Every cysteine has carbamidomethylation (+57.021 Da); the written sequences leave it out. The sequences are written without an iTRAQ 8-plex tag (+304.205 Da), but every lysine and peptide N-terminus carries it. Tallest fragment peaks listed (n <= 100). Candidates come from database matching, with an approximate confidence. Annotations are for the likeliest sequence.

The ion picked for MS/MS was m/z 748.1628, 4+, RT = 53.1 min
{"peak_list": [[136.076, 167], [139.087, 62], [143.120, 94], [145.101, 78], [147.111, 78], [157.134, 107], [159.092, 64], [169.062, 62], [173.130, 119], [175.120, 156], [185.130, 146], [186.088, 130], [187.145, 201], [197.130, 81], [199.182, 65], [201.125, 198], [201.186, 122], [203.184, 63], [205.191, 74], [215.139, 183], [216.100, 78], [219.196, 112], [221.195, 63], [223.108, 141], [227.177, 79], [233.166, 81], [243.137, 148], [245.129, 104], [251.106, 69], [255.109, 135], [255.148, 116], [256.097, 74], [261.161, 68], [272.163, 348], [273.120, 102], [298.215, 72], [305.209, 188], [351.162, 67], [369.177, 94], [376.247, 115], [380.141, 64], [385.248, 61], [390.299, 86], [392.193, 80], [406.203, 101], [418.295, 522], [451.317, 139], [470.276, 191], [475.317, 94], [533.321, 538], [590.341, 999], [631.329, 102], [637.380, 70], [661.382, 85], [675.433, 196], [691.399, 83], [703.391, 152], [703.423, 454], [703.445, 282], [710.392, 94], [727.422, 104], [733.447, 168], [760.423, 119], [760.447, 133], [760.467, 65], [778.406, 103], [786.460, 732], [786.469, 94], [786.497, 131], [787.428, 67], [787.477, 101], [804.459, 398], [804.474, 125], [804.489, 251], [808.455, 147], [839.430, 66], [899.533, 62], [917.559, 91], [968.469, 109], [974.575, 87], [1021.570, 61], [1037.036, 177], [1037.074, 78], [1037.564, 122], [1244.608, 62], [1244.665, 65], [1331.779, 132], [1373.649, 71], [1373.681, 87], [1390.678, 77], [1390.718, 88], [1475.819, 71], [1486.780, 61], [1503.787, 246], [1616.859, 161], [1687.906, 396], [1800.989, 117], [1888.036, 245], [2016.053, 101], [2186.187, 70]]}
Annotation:
y1 +R: 175.120
y4 +PTP: 470.276
y6 +TR: 727.422
y10++: 631.329
y11 +E: 1390.678
y12 +I: 1503.787
y13 +I: 1616.859
y14 +A: 1687.906
y15 +L: 1800.989
y16 +S: 1888.036
y17 +Q: 2016.053
y18++ +G: 1037.036
y19 +I: 2186.187
b1 +I: 418.295
b2 +D: 533.321
b3 +G: 590.341
b4 +I: 703.423
b5 +T: 804.474
b6 +I: 917.559
b7 +G: 974.575
y2-NH3: 255.148
y6-NH3: 710.392
y7-NH3: 839.430
y8-NH3: 968.469
y10-NH3: 1244.608
y11-NH3: 1373.681
y12-NH3: 1486.780
b5-H2O: 786.469
b6-H2O: 899.533
a1: 390.299
a4: 675.433
LA-CO internal: 157.134
SL-CO internal: 173.130
LA internal: 185.130
GQ internal: 186.088
IT-CO internal: 187.145
IT-H2O internal: 197.130
SL internal: 201.125
IT internal: 215.139
GQS-H2O internal: 255.109
GQS internal: 273.120
Y immonium: 136.076
Assignment: IDGITIGQSLAIIEYLEETRPTPR
Probability: 99%
Mods: only the fixed ones
Mass error: -7.3 ppm
Share of listed intensity explained: 52%
From protein: maleylacetoacetate isomerase (GSTZ1, A0ABI7ZPM4)
Residues whose order the peaks leave open: Y15-E18, T19-R20, P21-P23

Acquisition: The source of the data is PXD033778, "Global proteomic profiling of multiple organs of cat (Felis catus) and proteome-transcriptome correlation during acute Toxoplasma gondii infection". Source organism: Felis catus. Sample conditions: time: 7 days post-infection. The digestion used trypsin. The peptides were measured on TripleTOF 5600.